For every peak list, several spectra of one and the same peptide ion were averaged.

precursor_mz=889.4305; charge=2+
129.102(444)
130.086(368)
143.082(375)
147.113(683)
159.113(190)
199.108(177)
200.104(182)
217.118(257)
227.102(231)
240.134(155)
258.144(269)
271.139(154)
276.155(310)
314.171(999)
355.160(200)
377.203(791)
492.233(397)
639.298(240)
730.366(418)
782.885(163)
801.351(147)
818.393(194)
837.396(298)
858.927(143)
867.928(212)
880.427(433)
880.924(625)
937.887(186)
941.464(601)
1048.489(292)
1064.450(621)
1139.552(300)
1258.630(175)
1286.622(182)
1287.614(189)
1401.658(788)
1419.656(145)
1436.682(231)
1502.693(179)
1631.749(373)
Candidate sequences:
  AAAQTMRPNPTFDTEK, very high
Formula: C75H120N22O26S
Calculated monoisotopic mass: 1776.8465 Da
Matched intensity: 74%
Residues whose order the peaks leave open: A3-Q4, T5-R7, P8-N9, P10-T11
Peak assignments: y1-H2O+ (129.10); y1-NH3+ (130.09); b2+ (143.08); y1+ (147.11); internal PT (199.11); internal AQ (200.10); y2-H2O+ (258.14); internal AAQ (271.14); y2+ (276.16); y3+ (377.20); y4+ (492.23); y5+ (639.30); b7+ (730.37); y14++ (818.39); y7+ (837.40); parent-H2O++ (880.43); parent-NH3++ (880.92); b9+ (941.46); y9+ (1048.49); b11+ (1139.55); a12+ (1258.63); b12+ (1286.62); b12+ M+1 (1287.61); b13+ (1401.66); y12-NH3+ (1419.66); y12+ (1436.68); b14+ (1502.69); b15+ (1631.75)

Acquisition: The origin of the sample is Escherichia coli. Fragmentation technique: HCD.